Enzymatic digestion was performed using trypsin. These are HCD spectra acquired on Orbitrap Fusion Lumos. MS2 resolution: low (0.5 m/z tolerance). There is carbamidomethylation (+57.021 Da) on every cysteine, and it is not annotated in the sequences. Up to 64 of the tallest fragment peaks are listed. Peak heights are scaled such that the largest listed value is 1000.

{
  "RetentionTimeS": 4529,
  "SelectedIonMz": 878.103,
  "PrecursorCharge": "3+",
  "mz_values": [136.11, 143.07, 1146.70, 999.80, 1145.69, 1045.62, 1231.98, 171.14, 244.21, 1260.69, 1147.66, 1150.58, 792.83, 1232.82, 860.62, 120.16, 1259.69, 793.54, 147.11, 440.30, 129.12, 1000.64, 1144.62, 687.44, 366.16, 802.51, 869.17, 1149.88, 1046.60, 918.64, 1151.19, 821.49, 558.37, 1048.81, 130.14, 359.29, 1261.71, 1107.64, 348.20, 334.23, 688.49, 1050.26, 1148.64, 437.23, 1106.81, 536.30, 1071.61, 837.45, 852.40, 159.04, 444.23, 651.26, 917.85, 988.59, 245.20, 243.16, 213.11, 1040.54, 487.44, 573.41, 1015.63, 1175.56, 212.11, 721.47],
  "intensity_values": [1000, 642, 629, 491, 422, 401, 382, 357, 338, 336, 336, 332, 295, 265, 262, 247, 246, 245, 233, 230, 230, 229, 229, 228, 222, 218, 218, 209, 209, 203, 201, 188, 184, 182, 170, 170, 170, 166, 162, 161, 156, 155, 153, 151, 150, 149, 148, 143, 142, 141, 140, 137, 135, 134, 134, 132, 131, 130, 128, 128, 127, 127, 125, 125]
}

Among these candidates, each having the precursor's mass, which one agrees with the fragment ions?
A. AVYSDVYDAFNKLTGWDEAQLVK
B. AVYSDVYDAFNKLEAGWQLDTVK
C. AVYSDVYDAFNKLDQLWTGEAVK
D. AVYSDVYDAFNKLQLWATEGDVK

AVYSDVYDAFNKLTGWDEAQLVK, candidate A. Series b and y, matched ions: 22 for A, 15 for B, 16 for C and 16 for D.

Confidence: secure
What each peak is: {"immonium F": 120.16, "y1-H2O": 129.12, "immonium Y": 136.11, "a2": 143.07, "y1": 147.11, "immonium W": 159.04, "b2": 171.14, "y4^2": 244.21, "b3": 334.23, "y3": 359.29, "y4": 487.44, "b5": 536.30, "y5": 558.37, "y6": 687.44, "y7": 802.51, "y15^2": 860.62, "y8": 988.59, "y17^2": 999.80, "y9": 1045.62, "y9 M+1": 1046.60, "y19^2": 1106.81, "y10": 1146.70, "y10 M+1": 1147.66, "y21^2": 1231.98, "y11": 1259.69}